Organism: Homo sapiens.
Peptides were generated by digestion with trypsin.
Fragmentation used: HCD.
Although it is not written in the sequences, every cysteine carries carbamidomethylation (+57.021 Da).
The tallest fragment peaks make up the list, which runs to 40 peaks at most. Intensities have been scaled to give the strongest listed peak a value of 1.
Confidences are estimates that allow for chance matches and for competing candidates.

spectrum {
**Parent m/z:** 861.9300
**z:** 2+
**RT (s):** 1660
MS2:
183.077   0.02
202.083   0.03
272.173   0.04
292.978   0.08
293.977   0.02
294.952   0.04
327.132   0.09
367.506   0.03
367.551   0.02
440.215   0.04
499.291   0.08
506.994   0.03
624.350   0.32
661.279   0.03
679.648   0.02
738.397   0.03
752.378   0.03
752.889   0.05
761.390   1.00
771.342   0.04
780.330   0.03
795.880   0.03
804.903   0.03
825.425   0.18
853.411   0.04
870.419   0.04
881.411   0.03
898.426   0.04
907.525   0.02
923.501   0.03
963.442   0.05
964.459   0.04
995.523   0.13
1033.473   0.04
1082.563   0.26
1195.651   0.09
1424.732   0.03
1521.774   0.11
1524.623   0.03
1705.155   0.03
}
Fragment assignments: y15^2 (761.390) | y6 (624.350) | y11 (1082.563) | y8 (825.425) | y10 (995.523) | y15 (1521.774) | int. PN[Deamidated]N (327.132) | y12 (1195.651) | y2 (272.173) | b9 (898.426) | parent-17^2 (853.411) | int. PN[Deamidated]NI (440.215) | y16^2 (804.903) | y7 (738.397) | b2 (202.083) | y15-18^2 (752.378) | y14 (1424.732) | b9-17 (881.411)
Proposed sequence: NSPN[Deamidated]NISGISNPPGTPR
Confidence: low
Alternatives: NSPNN[Deamidated]ISGISNPPGTPR - low
Too few site-determining ions to place the modification firmly.
Source protein: Single-stranded DNA-binding protein 3 (SSBP3, Q9BWW4) | Species: Homo sapiens | Observed mass: 1721.845 Da